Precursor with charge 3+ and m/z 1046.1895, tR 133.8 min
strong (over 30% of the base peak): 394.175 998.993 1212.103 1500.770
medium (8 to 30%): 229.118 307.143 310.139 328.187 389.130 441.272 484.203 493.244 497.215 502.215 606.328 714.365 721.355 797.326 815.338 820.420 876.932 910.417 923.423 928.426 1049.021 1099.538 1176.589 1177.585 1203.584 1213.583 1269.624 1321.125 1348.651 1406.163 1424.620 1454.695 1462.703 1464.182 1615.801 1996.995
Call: IVIDGTDPETVPFHDPNLENLVDIVSC[Carbamidomethyl]K
Probability: 99%
Modifications: carbamidomethylation on C27
Mass error: +1.0 ppm
Matched intensity: 75%
Cleavages seen: 16 of 27
Observed mass: 3135.547 Da
Labelled peaks: 229.118 (int. ID); 307.143 (y2); 328.187 (int. VID); 389.130 (int. DGTD); 394.175 (y3); 441.272 (b4); 493.244 (y4); 497.215 (int. PFHD); 606.328 (y5); 714.365 (b7); 721.355 (y6); 820.420 (y7); 876.932 (y15²⁺); 998.993 (y17²⁺); 1176.589 (y10); 1177.585 (y10 isotope); 1203.584 (y21-NH3²⁺); 1212.103 (y21²⁺); 1269.624 (y22²⁺); 1348.651 (y24²⁺); 1406.163 (y25²⁺); 1462.703 (y26²⁺); 1500.770 (y13); 1615.801 (y14); 1996.995 (y17)

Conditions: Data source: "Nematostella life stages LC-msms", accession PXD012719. The sample material stems from Nematostella vectensis. Proteolysis: trypsin. For these measurements the instrument was Q Exactive and fragmentation was done by HCD.